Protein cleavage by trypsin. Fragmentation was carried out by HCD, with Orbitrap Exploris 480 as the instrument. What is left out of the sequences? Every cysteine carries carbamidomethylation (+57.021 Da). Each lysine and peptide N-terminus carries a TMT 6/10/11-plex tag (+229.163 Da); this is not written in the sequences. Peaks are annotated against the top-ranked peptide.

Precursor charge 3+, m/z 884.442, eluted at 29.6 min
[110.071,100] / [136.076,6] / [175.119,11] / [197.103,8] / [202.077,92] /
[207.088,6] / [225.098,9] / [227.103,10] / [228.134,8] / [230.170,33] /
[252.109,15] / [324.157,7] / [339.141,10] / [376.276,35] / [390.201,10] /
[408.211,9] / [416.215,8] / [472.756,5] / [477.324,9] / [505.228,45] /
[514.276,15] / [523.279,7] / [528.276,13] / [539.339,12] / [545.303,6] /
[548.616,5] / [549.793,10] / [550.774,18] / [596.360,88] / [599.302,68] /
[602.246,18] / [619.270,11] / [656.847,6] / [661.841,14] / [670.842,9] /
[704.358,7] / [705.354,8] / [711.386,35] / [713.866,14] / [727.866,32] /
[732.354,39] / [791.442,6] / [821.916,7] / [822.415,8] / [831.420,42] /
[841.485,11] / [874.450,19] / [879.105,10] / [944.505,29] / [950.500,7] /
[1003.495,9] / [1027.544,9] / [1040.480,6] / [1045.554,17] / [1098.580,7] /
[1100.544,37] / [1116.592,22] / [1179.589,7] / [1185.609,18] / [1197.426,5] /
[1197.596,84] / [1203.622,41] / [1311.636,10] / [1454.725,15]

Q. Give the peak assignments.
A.
  376.276 y1 +K
  539.339 y2 +Y
  596.360 y3 +G
  711.386 y4 +N[Deamidated]
  874.450 y5 +Y
  1003.495 y6 +E
  1100.544 y7 +P
  550.774 y7++
  1197.596 y8 +P
  599.302 y8++
  1311.636 y9 +N
  390.201 b1 +C
  505.228 b2 +N[Deamidated]
  619.270 b4 +GG
  732.354 b5 +I
  831.420 b6 +V
  944.505 b7 +L
  1045.554 b8 +T
  1116.592 b9 +A
  1203.622 b10 +S
  670.842 b11++ +H
  1454.725 b12 +N
  727.866 b12++
  1179.589 y8-H2O
  602.246 b4-NH3
  1027.544 b8-H2O
  1098.580 b9-H2O
  1185.609 b10-H2O
  661.841 b11-H2O++
  704.358 a5
  197.103 internal-SH-CO
  207.088 internal-SH-H2O
  225.098 internal-SH
  227.103 internal-PE
  228.134 internal-GGI
  252.109 internal-HN
  324.157 internal-PPE
  339.141 internal-SHN
  110.071 H immonium
  136.076 Y immonium
  230.170 cleaved tag

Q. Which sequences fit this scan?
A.
1. CN[Deamidated]GGIVLTASHNPPEYN[Deamidated]GYK	0.99

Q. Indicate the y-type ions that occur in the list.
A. y1, y2, y3, y4, y5, y6, y7, y8 and y9.

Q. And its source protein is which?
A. Phospho-sugar mutase (EG352_04050, A0AAD0YTC9, Chryseobacterium indologenes), residues 136 to 155 (other genes whose proteins hold it: 2).

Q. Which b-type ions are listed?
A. b1, b2, b4, b5, b6, b7, b8, b9, b10, b11 and b12.